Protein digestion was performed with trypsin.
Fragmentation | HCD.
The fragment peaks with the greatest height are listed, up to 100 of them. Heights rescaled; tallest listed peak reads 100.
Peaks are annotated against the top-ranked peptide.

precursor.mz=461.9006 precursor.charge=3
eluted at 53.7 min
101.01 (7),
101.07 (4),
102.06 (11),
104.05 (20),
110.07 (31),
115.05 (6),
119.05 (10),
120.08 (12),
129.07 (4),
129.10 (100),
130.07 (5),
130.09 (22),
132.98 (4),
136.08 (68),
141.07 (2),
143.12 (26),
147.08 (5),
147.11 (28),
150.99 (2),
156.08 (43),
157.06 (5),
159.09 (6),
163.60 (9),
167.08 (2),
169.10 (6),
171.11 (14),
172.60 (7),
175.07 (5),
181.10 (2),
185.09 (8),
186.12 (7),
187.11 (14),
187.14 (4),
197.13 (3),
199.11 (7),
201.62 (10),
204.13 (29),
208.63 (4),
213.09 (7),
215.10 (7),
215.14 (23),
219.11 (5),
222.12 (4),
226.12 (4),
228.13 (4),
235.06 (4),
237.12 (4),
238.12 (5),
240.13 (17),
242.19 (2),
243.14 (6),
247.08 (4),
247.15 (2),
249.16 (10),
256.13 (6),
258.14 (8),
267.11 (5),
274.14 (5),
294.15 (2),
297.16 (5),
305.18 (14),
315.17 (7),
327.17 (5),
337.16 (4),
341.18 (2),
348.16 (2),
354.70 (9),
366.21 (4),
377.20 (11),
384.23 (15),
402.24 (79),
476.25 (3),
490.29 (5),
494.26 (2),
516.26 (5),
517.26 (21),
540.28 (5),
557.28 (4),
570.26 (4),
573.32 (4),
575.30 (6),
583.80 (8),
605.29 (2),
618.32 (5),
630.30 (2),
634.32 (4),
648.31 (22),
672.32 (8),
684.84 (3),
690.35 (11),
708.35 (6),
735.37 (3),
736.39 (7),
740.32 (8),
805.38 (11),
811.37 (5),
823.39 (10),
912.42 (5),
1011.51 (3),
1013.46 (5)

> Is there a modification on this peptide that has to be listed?
No modifications to list.

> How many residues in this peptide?
12 amino acid residues.

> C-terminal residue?
Lysine (K)

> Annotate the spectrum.
y1 at 147.11, y2 at 204.13, y3 at 305.18, y4 at 402.24, y4 2+ at 201.62, y5 at 517.26, y6 at 648.31, y7 at 811.37, y8 at 912.42, y9 at 1013.46, b2 at 243.14, b5 at 573.32, b6 at 736.39, y1-H2O at 129.10, y1-NH3 at 130.09, y2-H2O at 186.12, y2-NH3 at 187.11, y4-H2O at 384.23, a2 at 215.14, int PTG-H2O at 238.12, int PTG at 256.13, int KTTY at 494.26, Imm-E at 102.06, Imm-M at 104.05, Imm-Y at 136.08

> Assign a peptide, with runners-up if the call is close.
LEKTTYMDPTGK, 99%

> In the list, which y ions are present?
y1, y2, y3, y4, y5, y6, y7, y8 and y9.

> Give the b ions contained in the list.
b2, b5 and b6.

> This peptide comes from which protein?
ADP-sugar pyrophosphatase (NUDT5, Q9UKK9), residues 31 to 42.

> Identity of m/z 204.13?
m/z 204.13: y2, the last 2 residues (GK), charge 1+.